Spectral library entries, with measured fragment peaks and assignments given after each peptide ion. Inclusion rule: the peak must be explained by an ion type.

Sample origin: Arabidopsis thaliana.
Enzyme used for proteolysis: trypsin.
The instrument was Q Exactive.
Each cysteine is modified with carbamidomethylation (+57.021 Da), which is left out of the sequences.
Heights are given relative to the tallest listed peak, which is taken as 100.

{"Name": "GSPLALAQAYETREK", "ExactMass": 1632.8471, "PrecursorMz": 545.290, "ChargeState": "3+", "mz": [395.267, 503.748, 512.757, 533.311, 548.273, 594.362, 631.828, 640.336, 644.334, 662.349, 696.881, 745.400, 825.419, 879.421, 896.449, 1024.509, 1095.545, 1279.674], "height": [8, 19, 19, 27, 27, 11, 18, 100, 10, 47, 79, 29, 63, 15, 82, 31, 55, 18], "label": ["int PLAL", "y8-18^2", "y8^2", "y4", "y9^2", "int PLALAQ", "y11-17^2", "y11^2", "y5-18", "y5", "y12^2", "y13^2", "y6", "y7-17", "y7", "y8", "y9", "y11"]}
Estimated confidence: confident

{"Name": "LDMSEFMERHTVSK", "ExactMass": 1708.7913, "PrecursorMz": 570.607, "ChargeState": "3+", "mz": [494.259, 554.289, 567.796, 632.306, 667.326, 675.831, 727.408, 732.346, 741.356, 789.862, 798.864, 856.467, 970.495, 987.503, 1134.576, 1350.647], "height": [5, 3, 9, 6, 5, 50, 5, 12, 84, 27, 100, 5, 4, 15, 17, 17], "label": ["y8^2", "y5-17", "y9^2", "y10^2", "y11-17^2", "y11^2", "y6", "y12-18^2", "y12^2", "y13-18^2", "y13^2", "y7", "y8-17", "y8", "y9", "y11"]}
Estimated confidence: confident